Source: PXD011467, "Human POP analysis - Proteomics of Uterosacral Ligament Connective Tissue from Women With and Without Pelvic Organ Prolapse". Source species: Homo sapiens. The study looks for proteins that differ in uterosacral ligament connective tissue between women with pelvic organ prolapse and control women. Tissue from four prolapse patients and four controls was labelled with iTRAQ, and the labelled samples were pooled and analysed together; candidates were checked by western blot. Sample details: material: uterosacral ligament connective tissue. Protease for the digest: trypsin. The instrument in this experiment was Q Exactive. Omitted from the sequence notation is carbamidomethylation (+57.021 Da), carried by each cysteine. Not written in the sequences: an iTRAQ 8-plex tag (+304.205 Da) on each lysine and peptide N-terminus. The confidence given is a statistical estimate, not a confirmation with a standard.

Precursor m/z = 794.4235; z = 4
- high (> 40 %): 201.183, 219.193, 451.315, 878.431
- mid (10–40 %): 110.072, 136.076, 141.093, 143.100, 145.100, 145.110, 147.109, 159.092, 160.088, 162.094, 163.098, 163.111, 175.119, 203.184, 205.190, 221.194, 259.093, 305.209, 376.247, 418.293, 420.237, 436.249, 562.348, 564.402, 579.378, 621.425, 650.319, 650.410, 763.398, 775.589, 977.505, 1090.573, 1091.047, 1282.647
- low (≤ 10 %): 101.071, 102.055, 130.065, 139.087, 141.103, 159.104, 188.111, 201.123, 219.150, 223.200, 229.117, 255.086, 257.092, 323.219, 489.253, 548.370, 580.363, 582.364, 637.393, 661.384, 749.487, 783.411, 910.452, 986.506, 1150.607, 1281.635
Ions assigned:
- y1, 451.315
- y2, 579.378
- y3, 650.410
- y4, 749.487
- y15++, 986.506
- b1, 376.247
- b3, 650.319
- b4, 763.398
- b5, 878.431
- b6, 977.505
- b7, 1090.573
- y2-NH3, 562.348
- immonium Q, 101.071
- intact tag, 305.209
Proposed peptide: ACNLDVILGFDGSRDQNVFVAQK, 0.99
Molecular formula: C125[13C]14H224N38[15N]2O42S
Precursor mass error: -3.3 ppm
Intensity explained: 33%
Protein: Collagen alpha-3(VI) chain (COL6A3, P12111)
Protein positions: 1834-1856
Order not fixed by the main ion series: C2-N3, G9-F19